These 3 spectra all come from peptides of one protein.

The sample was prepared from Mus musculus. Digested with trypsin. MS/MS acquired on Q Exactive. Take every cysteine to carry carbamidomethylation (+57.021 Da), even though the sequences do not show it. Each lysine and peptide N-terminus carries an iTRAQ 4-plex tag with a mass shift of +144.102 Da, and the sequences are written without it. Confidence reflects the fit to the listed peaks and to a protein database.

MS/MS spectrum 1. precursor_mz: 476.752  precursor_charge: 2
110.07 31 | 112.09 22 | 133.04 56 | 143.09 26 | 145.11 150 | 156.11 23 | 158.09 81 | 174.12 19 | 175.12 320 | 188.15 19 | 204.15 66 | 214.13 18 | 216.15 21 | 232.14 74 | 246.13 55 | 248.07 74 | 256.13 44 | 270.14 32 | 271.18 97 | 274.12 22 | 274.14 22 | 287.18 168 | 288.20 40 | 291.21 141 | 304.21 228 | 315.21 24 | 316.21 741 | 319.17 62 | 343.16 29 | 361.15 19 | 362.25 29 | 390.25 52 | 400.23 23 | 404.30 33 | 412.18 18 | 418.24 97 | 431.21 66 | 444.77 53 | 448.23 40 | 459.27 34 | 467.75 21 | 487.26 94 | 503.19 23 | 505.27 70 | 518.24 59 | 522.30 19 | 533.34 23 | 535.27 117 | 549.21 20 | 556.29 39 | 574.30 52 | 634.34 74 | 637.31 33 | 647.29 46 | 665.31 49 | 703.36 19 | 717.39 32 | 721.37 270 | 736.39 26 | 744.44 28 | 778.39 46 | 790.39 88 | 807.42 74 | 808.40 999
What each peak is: y1 +R at 175.12; y2 +I at 288.20; y3 +C at 448.23; y4 +S at 535.27; y5 +V at 634.34; y6 +S at 721.37; b1 +S at 232.14; b2 +S at 319.17; b3 +V at 418.24; b4 +S at 505.27; b5 +C at 665.31; b6 +I at 778.39; y1-NH3 at 158.09; y2-NH3 at 271.18; y3-NH3 at 431.21; y4-NH3 at 518.24; y6-H2O at 703.36; b3-H2O at 400.23; b4-H2O at 487.26; b5-H2O at 647.29; a1 at 204.15; a3 at 390.25; a5 at 637.31; precursor-H2O++ at 467.75; int SVS-H2O at 256.13; int SVS at 274.14; int SCI at 361.15; R-NH3 immonium at 112.09; C(cam) immonium at 133.04; cleaved tag at 145.11
Likeliest peptide: SSVSCIR
Confidence: 99%

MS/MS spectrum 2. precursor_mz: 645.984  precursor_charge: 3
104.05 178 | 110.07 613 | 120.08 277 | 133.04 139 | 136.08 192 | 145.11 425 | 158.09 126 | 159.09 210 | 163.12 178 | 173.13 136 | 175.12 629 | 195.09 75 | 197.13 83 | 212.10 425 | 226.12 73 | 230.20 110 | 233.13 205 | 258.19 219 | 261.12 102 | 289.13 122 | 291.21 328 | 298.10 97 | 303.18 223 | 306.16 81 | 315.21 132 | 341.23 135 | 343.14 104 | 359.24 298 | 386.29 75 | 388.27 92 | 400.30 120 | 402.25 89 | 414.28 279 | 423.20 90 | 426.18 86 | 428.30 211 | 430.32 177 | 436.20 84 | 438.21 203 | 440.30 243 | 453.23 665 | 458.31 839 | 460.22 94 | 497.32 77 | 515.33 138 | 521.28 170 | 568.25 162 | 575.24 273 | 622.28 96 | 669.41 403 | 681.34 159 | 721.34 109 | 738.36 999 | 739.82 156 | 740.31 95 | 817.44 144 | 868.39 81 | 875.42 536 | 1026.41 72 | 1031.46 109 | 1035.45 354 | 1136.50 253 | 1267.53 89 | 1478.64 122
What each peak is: y1 +R at 175.12; y2 +M at 306.16; y3 +F at 453.23; y4 +D at 568.25; y5 +I at 681.34; y6 +G at 738.36; y7 +H at 875.42; y7++ at 438.21; y8 +C at 1035.45; y9 +T at 1136.50; y10 +M at 1267.53; y12 +PN at 1478.64; y12++ at 739.82; b1 +I at 258.19; b2 +T at 359.24; b3 +V at 458.31; b5 +PN at 669.41; y1-NH3 at 158.09; y2-NH3 at 289.13; y3-NH3 at 436.20; b2-H2O at 341.23; b3-H2O at 440.30; a1 at 230.20; a3 at 430.32; int HG at 195.09; int VP at 197.13; int PN at 212.10; int CH at 298.10; int PNM at 343.14; int HGID at 423.20; M immonium at 104.05; H immonium at 110.07; F immonium at 120.08; C(cam) immonium at 133.04; cleaved tag at 145.11
Likeliest peptide: ITVPNMTCHGIDFMR
Confidence: 99%

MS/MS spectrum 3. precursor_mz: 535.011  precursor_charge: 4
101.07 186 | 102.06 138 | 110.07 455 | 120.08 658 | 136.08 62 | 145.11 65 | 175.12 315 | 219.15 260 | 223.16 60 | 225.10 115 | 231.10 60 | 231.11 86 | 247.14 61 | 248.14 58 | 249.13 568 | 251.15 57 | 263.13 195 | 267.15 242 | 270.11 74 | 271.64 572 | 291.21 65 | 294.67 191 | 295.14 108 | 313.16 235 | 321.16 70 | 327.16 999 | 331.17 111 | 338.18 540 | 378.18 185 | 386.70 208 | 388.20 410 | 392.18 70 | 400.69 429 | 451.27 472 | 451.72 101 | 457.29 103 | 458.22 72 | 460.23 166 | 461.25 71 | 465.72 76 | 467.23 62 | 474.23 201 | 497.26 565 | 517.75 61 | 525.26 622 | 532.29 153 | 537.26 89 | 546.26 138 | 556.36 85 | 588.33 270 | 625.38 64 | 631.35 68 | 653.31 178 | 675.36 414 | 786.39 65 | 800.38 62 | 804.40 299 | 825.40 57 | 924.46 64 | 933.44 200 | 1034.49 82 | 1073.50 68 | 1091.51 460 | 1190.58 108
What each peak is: y1 +R at 175.12; y2 +Y at 338.18; y3 +I at 451.27; y4 +H at 588.33; y4++ at 294.67; y5 +S at 675.36; y6 +E at 804.40; y7 +E at 933.44; y7++ at 467.23; y8 +T at 1034.49; y8++ at 517.75; y9 +G at 1091.51; y9++ at 546.26; y10 +V at 1190.58; b2 +GE at 331.17; b3 +G at 388.20; b4 +H at 525.26; b4++ at 263.13; b5 +Q at 653.31; b5++ at 327.16; b6 +F at 800.38; b6++ at 400.69; b7++ +F at 474.23; y2-NH3 at 321.16; y6-H2O at 786.39; y7-H2O++ at 458.22; y9-H2O at 1073.50; y9-H2O++ at 537.26; b2-H2O at 313.16; b6-NH3++ at 392.18; b7-NH3++ at 465.72; a4 at 497.26; int FV-CO at 219.15; int HI-CO at 223.16; int SH at 225.10; int TE at 231.10; int FV at 247.14; int HI at 251.15; int FF-CO at 267.15; int FF at 295.14; Q immonium at 101.07; E immonium at 102.06; H immonium at 110.07; F immonium at 120.08; Y immonium at 136.08; cleaved tag at 145.11
Likeliest peptide: GEGHQFFVGTEESHIYR
Confidence: 99%

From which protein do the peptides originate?
Cilia- and flagella-associated protein 52 (Cfap52, Q5F201).

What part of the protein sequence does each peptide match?
GEGHQFFVGTEESHIYR (300-316), ITVPNMTCHGIDFMR (370-384), SSVSCIR (462-468).

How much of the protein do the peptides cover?
39 of its 620 residues (6%).